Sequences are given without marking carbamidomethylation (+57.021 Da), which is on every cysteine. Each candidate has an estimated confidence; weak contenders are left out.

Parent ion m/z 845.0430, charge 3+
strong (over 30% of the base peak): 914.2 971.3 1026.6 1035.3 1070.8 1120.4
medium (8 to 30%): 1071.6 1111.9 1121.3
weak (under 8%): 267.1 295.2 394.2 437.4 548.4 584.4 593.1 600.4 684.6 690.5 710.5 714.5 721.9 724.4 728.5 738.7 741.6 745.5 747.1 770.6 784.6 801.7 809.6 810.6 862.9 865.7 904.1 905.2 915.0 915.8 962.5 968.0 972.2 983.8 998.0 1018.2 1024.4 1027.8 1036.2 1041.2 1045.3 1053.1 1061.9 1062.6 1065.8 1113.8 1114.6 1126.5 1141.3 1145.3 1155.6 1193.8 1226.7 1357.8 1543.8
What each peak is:
| m/z | ion |
|---|---|
| 1026.6 | y8 |
| 1113.8 | y9 |
| 1226.7 | y10 |
| 1357.8 | y11 |
| 1543.8 | y12 |
| 865.7 | y14++ |
| 914.2 | y15++ |
| 971.3 | y16++ |
| 1035.3 | y17++ |
| 1070.8 | y18++ |
| 1120.4 | y19++ |
| 295.2 | b2 |
| 394.2 | b3 |
| 1111.9 | y19-NH3++ |
| 267.1 | a2 |
| 1027.8 | y8 M+1 |
| 1114.6 | y9 M+1 |
Peptide candidates:
* YMVAQNPGEWMLSCQNLNHLK	99%
Modifications: only the fixed ones; Monoisotopic mass: 2532.1712 Da; Explained intensity: 75%; Source protein: Ceruloplasmin (CP, P00450); Residues: 325-345; Termini: one end was not made by the enzyme; Order not shown by the fragments: Y1-M2, G8-E9, C14-K21

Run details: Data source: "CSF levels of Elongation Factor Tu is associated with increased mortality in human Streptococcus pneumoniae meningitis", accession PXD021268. Organism: Homo sapiens. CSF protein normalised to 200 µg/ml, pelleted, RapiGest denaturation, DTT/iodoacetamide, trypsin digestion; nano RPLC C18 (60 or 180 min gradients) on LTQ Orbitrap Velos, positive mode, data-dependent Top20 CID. Recorded for this sample: material: cerebrospinal fluid; clinical group: pneumococcal meningitis; time: hospital admission, before antibiotics. enzyme=trypsin. The method of fragmentation was CID. Fragment m/z values are accurate only to about 0.5.